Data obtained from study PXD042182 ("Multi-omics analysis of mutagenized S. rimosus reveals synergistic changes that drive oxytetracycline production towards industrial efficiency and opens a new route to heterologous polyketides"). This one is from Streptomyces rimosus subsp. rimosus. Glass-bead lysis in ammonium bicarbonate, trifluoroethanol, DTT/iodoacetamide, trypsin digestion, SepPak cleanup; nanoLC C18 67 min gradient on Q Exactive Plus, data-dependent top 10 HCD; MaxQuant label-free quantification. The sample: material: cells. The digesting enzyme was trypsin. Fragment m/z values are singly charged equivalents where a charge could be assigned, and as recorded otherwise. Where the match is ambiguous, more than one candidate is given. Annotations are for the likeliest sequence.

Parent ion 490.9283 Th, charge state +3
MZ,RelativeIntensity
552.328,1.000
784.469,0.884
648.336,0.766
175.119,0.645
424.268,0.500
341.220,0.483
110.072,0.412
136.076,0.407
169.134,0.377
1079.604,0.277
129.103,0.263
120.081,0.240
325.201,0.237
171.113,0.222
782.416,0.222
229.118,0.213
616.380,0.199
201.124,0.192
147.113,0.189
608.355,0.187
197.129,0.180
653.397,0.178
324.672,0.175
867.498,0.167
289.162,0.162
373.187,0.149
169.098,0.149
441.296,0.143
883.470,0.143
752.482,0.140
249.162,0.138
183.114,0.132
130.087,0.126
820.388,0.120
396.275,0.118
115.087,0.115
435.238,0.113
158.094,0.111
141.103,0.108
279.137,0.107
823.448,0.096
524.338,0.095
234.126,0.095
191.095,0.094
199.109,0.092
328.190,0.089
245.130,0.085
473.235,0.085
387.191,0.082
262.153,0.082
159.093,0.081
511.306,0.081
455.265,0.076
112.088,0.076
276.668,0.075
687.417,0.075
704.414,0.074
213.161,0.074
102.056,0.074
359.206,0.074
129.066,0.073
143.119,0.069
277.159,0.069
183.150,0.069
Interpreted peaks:
y1 +K	147.11
y5	648.34
y5 2+	324.67
y7 +GD	820.39
b3 +RPA	325.20
b4 +V	424.27
b5 +Q	552.33
b5 2+	276.67
b8 +VGD	823.45
y1-H2O	129.10
y1-NH3	130.09
y3-NH3	387.19
y6-H2O 2+	373.19
a4	396.28
immonium E	102.06
immonium R-NH3	112.09
immonium F	120.08
Call: RPAVQVGDPFQEK (confidence 99%)
Theoretical neutral mass: 1469.7627 Da | Intensity explained: 34% | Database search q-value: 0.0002 | Source protein: Phosphoribosylformylglycinamidine synthase subunit PurL (purL, A0ABY3Z3V4) | Species: Streptomyces rimosus